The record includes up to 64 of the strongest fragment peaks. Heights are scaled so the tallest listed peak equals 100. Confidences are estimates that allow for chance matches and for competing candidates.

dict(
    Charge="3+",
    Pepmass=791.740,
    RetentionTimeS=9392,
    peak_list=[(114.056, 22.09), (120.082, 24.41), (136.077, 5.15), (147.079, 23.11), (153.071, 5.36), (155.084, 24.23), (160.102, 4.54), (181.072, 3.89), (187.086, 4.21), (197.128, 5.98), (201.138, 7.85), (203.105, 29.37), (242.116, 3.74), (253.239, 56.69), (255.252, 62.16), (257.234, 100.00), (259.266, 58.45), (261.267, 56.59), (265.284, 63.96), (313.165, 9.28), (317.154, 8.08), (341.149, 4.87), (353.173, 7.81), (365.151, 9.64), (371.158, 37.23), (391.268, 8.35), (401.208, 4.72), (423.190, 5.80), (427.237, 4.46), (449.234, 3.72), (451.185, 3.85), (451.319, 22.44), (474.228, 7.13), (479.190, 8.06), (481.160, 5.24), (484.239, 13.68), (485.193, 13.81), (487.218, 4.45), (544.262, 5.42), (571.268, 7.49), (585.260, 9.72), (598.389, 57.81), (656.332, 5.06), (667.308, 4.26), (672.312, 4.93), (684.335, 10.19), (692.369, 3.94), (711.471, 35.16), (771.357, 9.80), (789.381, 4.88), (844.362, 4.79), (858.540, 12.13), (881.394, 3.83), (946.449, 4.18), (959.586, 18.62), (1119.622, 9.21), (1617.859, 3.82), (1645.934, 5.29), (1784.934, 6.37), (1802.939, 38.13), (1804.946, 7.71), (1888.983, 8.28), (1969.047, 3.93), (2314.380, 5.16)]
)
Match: (+42.01)-AEQLSPGSSAGQVC(+57.02)TFLFK(+304.21)
Confidence in the match: confident, 99%
Modified residues: acetylation on the N-terminus, carbamidomethylation on C14 and a TMTpro tag on K19
Molecular formula: C99[13C]7H166N24[15N]2O33S
Calculated mass: 2372.2007 Da
Intensity explained: 30%
Cleavages seen: 10 of 18
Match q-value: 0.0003
Neutral mass: 2372.198 Da
Order not shown by the fragments: E2-Q3, P6-V13
Interpreted peaks: 451.32 [y1], 598.39 [y2], 711.47 [y3], 858.54 [y4], 959.59 [y5], 1119.62 [y6], 1802.94 [y14], 114.06 [b1], 371.16 [b3], 484.24 [b4], 571.27 [b5], 1784.93 [y14-H2O], 881.39 [b9-H2O], 120.08 [Imm-F]

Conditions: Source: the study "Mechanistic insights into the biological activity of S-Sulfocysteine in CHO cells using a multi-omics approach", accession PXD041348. Taxonomy: Cricetulus griseus. The sample: run type: fraction series; strain: CHO-K1 GS; material: cells; extract: tryptic peptides, high pH reversed-phase fraction; fraction: fraction 3. Enzyme used for proteolysis: trypsin. The spectra were recorded on timsTOF Pro.